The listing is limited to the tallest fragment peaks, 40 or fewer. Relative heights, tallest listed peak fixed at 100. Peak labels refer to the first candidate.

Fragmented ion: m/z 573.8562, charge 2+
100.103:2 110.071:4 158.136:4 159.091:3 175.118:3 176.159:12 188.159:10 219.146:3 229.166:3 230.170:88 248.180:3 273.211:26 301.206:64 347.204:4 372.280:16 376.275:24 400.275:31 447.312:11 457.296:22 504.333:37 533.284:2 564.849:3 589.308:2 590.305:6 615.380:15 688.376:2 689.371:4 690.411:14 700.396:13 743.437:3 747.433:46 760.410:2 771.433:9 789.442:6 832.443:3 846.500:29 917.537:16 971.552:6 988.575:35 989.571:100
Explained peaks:
y1 376.275
y2 447.312
y3 504.333
y4 690.411
y5 747.433
y6 846.500
b1 301.206
b2 400.275
b3 457.296
b5 700.396
b6 771.433
a1 273.211
a2 372.280
a6 743.437
p-18^2 564.849
imm. W 159.091
intact tag 230.170
Call: [+229.1629]-AVGWGAK[+229.1629]
Certainty: confident
Next best: nothing close
Mods: a TMT 6/10/11-plex tag on the N-terminus and a TMT 6/10/11-plex tag on K7
Elemental formula: C48[13C]8H89N11[15N]2O12
Calculated monoisotopic mass: 1145.6963 Da
Matched intensity: 64%
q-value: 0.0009

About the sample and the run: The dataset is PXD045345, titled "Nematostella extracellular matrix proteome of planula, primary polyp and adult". Organism: Nematostella vectensis. Sample details: material: decellularized mesoglea (extracellular matrix). Proteins were digested with trypsin. Spectra from Q Exactive.